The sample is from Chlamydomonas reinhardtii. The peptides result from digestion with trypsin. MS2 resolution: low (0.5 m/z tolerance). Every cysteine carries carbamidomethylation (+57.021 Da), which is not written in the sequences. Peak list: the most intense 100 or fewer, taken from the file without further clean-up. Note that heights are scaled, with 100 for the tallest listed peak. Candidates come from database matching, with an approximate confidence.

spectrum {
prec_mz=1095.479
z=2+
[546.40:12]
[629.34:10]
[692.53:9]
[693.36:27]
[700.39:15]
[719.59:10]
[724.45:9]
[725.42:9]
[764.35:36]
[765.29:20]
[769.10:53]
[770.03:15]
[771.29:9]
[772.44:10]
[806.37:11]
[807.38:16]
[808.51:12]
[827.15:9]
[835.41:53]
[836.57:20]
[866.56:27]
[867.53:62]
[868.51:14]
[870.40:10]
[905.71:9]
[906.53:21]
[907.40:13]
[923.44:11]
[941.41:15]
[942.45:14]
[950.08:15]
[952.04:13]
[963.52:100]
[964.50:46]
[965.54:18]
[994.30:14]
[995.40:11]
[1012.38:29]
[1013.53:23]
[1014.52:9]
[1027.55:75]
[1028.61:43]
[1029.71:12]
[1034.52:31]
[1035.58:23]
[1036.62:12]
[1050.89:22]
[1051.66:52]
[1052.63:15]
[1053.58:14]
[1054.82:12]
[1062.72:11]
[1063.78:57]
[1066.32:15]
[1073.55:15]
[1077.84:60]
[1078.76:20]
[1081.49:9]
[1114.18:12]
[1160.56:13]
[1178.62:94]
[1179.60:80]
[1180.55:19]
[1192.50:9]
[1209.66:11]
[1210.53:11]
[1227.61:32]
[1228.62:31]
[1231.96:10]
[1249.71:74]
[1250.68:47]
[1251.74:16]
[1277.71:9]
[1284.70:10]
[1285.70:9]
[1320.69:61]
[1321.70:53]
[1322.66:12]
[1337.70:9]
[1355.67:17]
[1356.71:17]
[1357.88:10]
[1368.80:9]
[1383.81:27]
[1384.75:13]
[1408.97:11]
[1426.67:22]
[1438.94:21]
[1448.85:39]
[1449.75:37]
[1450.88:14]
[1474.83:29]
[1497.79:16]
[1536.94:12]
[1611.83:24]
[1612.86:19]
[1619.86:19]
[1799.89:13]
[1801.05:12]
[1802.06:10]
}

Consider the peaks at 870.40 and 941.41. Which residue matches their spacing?
The separation is 71.01, consistent with alanine (A) at residue mass 71.04.

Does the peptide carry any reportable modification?
Yes. The peptide carries the following: oxidation on M17.

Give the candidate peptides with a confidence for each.
* MCVSTYQAASGAGAAAM[+15.9949]EELR 99%

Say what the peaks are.
y4 or y11 2+: 546.40
y5: 693.36
y6: 764.35
y6 13C: 765.29
y7: 835.41
y7 13C: 836.57
b7: 870.40
y8: 906.53
y8 13C: 907.40
b8-H2O: 923.44
b8: 941.41
y19 2+: 950.08
y9: 963.52
y9 13C: 964.50
b9: 1012.38
b9 13C: 1013.53
y10: 1034.52
y10 13C: 1035.58
y11-H2O: 1073.55
b10-H2O: 1081.49
y12-H2O: 1160.56
y12: 1178.62
y12 13C: 1179.60
b12-H2O: 1209.66
b12: 1227.61
b12 13C: 1228.62
y13: 1249.71
y13 13C: 1250.68
b13: 1284.70
b13 13C: 1285.70
y14: 1320.69
y14 13C: 1321.70
b14-H2O: 1337.70
b14: 1355.67
b14 13C: 1356.71
b15: 1426.67
y15: 1448.85
y15 13C: 1449.75
b16: 1497.79
y16: 1611.83
y16 13C: 1612.86
y18: 1799.89
y18 13C: 1801.05

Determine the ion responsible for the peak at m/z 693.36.
The peak at m/z 693.36 is y5: the last 5 residues (MEELR), charge 1+.

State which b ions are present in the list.
b7, b8, b9, b12, b13, b14, b15 and b16.

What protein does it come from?
aspartate-semialdehyde dehydrogenase (CHLRE_09g389689v5, A8J173), residues 185 to 205.